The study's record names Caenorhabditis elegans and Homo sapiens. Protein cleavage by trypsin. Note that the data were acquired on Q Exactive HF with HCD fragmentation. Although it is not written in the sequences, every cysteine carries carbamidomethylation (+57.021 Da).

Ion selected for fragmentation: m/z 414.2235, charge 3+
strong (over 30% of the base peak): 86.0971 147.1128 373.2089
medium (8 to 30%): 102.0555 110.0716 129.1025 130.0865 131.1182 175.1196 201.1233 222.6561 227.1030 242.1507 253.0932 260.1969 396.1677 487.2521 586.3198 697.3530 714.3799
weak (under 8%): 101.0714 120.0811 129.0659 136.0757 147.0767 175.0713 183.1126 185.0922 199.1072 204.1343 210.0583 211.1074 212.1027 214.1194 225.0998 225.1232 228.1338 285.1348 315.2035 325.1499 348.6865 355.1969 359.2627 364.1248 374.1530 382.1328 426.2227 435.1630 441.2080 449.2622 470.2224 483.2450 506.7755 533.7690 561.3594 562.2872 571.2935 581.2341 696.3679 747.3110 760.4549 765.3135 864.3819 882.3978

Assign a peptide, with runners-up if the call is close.
* VEDHAQTTVIK | 99%

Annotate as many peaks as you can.
86.0971 (immonium L/I) | 101.0714 (immonium Q) | 102.0555 (immonium E) | 110.0716 (immonium H) | 129.1025 (y1-H2O) | 130.0865 (y1-NH3) | 147.1128 (y1) | 201.1233 (a2) | 211.1074 (b2-H2O) | 260.1969 (y2) | 359.2627 (y3) | 364.1248 (EDH-H2O internal) | 382.1328 (EDH internal) | 449.2622 (y8^2) | 506.7755 (y9^2) | 561.3594 (y5) | 562.2872 (y10-H2O^2) | 571.2935 (y10^2) | 760.4549 (y7) | 864.3819 (b8-H2O) | 882.3978 (b8)
Probably mixed in: IQVNPEK (2+), giving 242.1507 (b2) | 373.2089 (y3) | 487.2521 (y4) | 586.3198 (y5) | 714.3799 (y6)